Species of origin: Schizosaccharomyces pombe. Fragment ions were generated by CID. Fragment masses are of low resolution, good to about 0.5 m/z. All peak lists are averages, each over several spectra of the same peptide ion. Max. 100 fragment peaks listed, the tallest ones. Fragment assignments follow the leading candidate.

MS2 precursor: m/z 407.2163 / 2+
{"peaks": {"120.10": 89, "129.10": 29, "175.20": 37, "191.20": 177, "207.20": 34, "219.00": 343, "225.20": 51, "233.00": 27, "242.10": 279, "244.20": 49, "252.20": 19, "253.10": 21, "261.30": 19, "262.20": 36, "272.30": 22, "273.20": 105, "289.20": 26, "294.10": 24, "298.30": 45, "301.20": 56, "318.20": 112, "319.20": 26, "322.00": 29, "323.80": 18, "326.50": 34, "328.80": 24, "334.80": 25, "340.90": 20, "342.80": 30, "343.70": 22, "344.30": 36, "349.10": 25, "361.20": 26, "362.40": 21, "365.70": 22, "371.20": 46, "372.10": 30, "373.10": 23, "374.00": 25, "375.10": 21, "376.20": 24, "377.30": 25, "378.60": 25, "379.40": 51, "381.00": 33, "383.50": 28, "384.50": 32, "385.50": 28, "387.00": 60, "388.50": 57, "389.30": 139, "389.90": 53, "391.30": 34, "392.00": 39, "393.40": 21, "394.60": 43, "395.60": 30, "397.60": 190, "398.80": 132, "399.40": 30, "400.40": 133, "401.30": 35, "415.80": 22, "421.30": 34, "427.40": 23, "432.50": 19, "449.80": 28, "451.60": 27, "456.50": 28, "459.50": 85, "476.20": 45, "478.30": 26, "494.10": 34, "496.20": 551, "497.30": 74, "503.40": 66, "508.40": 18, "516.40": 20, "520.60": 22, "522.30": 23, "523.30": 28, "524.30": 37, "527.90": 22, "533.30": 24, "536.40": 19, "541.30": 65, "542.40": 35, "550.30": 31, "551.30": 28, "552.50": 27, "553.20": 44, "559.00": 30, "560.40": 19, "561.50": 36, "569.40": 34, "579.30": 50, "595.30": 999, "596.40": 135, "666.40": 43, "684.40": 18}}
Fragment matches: 175.20 y1 +R; 496.20 y4 +SSF; 595.30 y5 +V; 666.40 y6 +A; 219.00 b2 +FA; 318.20 b3 +V; 191.20 a2; 497.30 y4 M+1; 596.40 y5 M+1
Sequence: FAVSSFR - fairly confident
Modifications: none | Molecular formula: C38H56N10O10 | Matched intensity: 40% | Bond coverage: 4 of 6 | Protein: E3 ubiquitin-protein ligase hel2 (SPCC1223.01, Q76PD2) | Species: Schizosaccharomyces pombe | Order not shown by the fragments: S4-F6